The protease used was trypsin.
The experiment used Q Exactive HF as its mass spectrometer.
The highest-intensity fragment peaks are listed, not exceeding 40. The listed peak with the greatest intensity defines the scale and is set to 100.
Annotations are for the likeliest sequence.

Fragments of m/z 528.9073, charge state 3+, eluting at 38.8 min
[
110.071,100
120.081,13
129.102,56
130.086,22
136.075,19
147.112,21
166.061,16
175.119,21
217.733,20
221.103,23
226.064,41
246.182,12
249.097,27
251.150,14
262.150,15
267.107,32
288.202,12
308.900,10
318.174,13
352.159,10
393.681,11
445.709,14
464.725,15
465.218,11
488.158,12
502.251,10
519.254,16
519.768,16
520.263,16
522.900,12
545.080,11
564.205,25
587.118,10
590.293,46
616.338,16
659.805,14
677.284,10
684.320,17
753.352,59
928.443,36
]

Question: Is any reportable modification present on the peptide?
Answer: No modification to report.

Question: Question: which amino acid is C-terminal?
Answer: Arginine, i.e. R.

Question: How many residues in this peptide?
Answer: 13 residues.

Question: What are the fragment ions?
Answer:
175.119 y1+
262.150 y2+
519.254 y4+
590.293 y5+
753.352 y6+
445.709 y7++
502.251 y8++
659.805 y11++
267.107 b2+
249.097 b2-H2O+
564.205 b5-H2O+
677.284 b6-H2O+
522.900 precursor-H2O+++
251.150 internal-LH
110.071 Imm-H
136.075 Imm-Y

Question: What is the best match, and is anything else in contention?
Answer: EHEADLHYAQESR
Probability correct: 99%

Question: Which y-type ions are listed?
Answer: y1, y2, y4, y5, y6, y7, y8 and y11.

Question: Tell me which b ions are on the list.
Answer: b2.

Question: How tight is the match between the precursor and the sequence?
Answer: A theoretical m/z of 528.9061 puts the error at +2.3 ppm.

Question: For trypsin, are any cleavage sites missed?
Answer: None.